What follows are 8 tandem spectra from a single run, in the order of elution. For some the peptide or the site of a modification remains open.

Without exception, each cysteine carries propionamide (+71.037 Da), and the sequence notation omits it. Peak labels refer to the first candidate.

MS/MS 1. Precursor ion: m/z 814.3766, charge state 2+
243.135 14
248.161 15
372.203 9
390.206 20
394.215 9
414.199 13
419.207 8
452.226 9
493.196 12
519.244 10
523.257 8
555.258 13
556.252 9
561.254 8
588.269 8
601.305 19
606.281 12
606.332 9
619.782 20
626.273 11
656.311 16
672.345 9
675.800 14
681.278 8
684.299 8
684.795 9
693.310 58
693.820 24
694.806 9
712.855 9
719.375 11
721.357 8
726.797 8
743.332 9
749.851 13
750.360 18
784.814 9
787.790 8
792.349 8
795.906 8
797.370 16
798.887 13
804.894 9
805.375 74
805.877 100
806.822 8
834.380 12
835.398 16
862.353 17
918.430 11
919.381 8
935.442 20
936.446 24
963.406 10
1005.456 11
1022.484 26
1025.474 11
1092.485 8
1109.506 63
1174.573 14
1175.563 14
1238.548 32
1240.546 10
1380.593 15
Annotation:
b2: 243.135
y2: 248.161
b3: 390.206
b4: 519.244
y10^2+: 555.258
b5-H2O: 588.269
b5: 606.281
y11^2+: 619.782
y12-H2O^2+: 684.299
y12-NH3^2+: 684.795
b6: 693.310
y6: 719.375
y13^2+: 749.851
parent-H2O^2+: 805.375
parent-NH3^2+: 805.877
y8-NH3: 918.430
y8: 935.442
y9-NH3: 1005.456
y9: 1022.484
y10-NH3: 1092.485
y10: 1109.506
y11: 1238.548
b12: 1380.593
Putative peptide: ELFESSTN[Deamidated]NNKDTK
How sure: medium
Other possibilities: ELFESSTNNN[Deamidated]KDTK (very low); ELFESSTNN[Deamidated]NKDTK (very low)
The fragments leave the site open.
Observed mass: 1626.739 Da

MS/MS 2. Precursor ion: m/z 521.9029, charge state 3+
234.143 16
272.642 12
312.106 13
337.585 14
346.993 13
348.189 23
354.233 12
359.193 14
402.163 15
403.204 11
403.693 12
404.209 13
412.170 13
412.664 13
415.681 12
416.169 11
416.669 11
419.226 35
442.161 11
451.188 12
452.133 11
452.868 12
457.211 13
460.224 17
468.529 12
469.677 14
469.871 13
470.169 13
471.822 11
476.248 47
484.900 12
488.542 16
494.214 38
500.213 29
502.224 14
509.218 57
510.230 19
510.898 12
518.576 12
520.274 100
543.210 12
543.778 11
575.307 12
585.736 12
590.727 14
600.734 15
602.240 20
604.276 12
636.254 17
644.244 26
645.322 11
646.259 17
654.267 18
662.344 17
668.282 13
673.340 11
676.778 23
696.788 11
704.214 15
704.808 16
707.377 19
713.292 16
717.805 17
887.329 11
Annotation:
y2: 234.143
y3: 348.189
y4: 419.226
b4: 452.133
y5: 520.274
Putative peptide: IVADKDYSVTANSK and an iron(III) ion in place of three protons (+52.911 Da), position not fixed by the fragments
How sure: low
Other possibilities: -
Observed mass: 1562.687 Da

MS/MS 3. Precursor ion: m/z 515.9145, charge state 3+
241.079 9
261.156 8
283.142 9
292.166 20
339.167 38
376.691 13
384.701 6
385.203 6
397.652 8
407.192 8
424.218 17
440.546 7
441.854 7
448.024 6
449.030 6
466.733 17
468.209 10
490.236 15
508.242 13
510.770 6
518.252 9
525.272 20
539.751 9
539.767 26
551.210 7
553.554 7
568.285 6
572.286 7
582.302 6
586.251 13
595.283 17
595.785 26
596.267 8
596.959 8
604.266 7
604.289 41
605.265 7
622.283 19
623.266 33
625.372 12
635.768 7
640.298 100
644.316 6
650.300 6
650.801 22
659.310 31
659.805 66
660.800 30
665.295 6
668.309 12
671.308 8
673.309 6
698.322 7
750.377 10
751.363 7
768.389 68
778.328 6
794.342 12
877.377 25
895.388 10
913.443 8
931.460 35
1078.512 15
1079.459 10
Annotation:
y2: 261.156
internal YK: 292.166
b3: 339.167
y6^2+: 384.701
y3-NH3: 407.192
y3: 424.218
b4: 468.209
y4-NH3: 508.242
y4: 525.272
y8^2+: 539.767
y9-H2O^2+: 595.283
y9^2+: 604.289
y5-H2O: 622.283
y5-NH3: 623.266
y5: 640.298
y10-H2O^2+: 659.310
y10-NH3^2+: 659.805
y10^2+: 668.309
y6-H2O: 750.377
y6-NH3: 751.363
y6: 768.389
b6: 778.328
y7-H2O: 913.443
y7: 931.460
y8: 1078.512
Putative peptide: [Glu->pyro-Glu]-EVQEFYKDTYNK
How sure: medium
Other possibilities: -
Observed mass: 1544.722 Da

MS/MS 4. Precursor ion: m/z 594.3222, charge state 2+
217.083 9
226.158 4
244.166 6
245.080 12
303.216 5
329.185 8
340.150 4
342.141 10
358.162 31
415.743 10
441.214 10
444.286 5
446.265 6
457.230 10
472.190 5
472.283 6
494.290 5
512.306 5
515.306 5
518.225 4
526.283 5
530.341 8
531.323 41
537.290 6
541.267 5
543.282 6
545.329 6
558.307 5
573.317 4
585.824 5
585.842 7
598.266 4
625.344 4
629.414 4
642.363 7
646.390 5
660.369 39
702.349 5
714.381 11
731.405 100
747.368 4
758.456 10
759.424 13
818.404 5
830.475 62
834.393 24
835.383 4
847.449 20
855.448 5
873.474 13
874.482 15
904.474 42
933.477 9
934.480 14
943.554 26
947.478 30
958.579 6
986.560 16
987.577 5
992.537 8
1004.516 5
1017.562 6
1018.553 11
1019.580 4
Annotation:
a2: 217.083
b2: 245.080
y2: 303.216
b3-H2O: 340.150
b3: 358.162
y7^2+: 415.743
b4: 457.230
y8^2+: 472.283
y4: 531.323
y5-H2O: 642.363
y5: 660.369
y6-NH3: 714.381
y6: 731.405
y7: 830.475
y8: 943.554
Putative peptide: DELVAEVEKR
How sure: high
Other possibilities: -
Modified residues: none
Mass error: +8.8 ppm
Backbone bonds with an ion: 6 of 9
Observed mass: 1186.630 Da

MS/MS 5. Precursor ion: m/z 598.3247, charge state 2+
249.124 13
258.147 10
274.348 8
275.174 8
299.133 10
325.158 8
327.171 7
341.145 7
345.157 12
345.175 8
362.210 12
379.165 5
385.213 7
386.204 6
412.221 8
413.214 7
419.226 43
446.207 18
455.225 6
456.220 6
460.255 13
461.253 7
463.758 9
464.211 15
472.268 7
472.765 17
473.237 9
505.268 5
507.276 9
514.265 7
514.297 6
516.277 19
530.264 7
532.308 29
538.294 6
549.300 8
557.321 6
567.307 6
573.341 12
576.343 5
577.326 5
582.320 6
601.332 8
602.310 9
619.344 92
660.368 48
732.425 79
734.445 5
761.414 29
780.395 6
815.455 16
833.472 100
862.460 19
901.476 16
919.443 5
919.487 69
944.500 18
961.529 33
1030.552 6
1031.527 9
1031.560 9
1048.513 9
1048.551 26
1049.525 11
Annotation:
y2-NH3: 258.147
y2: 275.174
b3-H2O: 345.157
y3-NH3: 345.175
y3: 362.210
internal LGSQ: 386.204
y4: 419.226
b4-H2O: 446.207
b4: 464.211
y9-H2O^2+: 472.268
y9-NH3^2+: 472.765
y5-H2O: 514.297
y10-NH3^2+: 516.277
y5: 532.308
y6-H2O: 601.332
y6-NH3: 602.310
y6: 619.344
y7: 732.425
y8-H2O: 815.455
y8: 833.472
y9-NH3: 944.500
y9: 961.529
y10-H2O: 1030.552
b10-H2O: 1031.527
y10: 1048.551
b10: 1049.525
Putative peptide: FSQTLSLGSQK
How sure: high
Other possibilities: -
Modified residues: none
Mass error: +8.7 ppm
Backbone bonds with an ion: 10 of 10
Observed mass: 1194.635 Da

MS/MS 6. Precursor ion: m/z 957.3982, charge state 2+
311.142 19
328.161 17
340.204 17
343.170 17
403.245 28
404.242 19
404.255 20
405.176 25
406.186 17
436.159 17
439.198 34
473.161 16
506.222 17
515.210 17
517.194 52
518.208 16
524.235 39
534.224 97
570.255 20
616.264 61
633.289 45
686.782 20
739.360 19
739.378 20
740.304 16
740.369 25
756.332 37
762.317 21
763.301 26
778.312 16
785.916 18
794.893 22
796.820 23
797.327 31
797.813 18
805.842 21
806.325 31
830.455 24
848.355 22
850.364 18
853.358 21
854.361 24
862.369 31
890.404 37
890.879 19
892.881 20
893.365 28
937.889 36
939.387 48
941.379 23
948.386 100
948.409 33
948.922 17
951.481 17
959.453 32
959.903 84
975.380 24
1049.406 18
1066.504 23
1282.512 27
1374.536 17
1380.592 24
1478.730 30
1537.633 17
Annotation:
b3: 405.176
y5-H2O: 506.222
b4-NH3: 517.194
y5: 524.235
b4: 534.224
b5-NH3: 616.264
b5: 633.289
b12-H2O^2+: 686.782
b6-H2O: 762.317
b6-NH3: 763.301
b14-H2O^2+: 796.820
b14-NH3^2+: 797.327
b15-H2O^2+: 853.358
b15^2+: 862.369
y9: 890.404
b16^2+: 890.879
y16^2+: 893.365
parent-H2O^2+: 948.386
y13: 1380.592
Putative peptide: QEFEVM[Oxidation]EDHAGTYGLGD
How sure: high
Other possibilities: -
Modified residues: oxidation on M6
Mass error: +1.7 ppm
Backbone bonds with an ion: 8 of 16
Observed mass: 1912.782 Da

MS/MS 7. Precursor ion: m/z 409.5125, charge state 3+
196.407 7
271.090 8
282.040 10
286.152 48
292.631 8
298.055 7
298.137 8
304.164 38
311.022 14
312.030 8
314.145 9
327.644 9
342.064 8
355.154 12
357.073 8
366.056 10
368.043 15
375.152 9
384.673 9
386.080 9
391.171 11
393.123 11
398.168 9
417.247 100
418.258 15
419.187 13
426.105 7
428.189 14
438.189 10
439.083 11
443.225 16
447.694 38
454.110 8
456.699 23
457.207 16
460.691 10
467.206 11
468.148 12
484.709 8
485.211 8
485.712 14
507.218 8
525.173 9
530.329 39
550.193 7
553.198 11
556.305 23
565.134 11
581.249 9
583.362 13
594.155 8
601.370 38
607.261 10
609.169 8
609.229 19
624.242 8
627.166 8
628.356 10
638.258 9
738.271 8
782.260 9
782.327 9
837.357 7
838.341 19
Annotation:
y2-H2O: 286.152
b3-H2O: 298.137
y2: 304.164
internal GAE[Cation:Fe]: 311.022
y3: 417.247
y4: 530.329
y5-H2O: 583.362
y5: 601.370
Putative peptide: DVTGAEALLER and an iron(III) ion in place of three protons (+52.911 Da), position not fixed by the fragments
How sure: low
Other possibilities: -
Observed mass: 1225.516 Da

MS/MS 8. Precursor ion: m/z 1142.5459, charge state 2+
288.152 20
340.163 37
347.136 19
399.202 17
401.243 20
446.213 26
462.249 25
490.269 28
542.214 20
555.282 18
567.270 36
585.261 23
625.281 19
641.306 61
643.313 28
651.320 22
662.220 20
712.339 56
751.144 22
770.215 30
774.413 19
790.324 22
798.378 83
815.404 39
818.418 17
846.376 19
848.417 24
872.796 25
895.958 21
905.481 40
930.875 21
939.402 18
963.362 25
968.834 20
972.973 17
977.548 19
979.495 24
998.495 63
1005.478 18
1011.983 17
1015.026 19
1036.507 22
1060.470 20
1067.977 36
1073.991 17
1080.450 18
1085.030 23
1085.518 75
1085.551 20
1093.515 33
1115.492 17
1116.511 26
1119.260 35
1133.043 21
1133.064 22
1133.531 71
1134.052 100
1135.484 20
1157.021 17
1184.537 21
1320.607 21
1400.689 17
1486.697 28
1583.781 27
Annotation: none made
Putative peptide: unknown
Observed mass: 2283.077 Da

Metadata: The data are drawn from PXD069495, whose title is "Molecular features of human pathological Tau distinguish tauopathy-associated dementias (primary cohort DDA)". The sample was sourced from Homo sapiens. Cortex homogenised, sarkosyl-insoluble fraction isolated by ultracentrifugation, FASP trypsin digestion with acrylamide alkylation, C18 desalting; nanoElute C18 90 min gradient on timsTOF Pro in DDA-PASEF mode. Sample conditions: material: cerebral cortex; clinical group: Alzheimer disease; extract: sarkosyl-insoluble fraction. Peptides were produced with trypsin as the protease. Analysis was carried out on timsTOF Pro.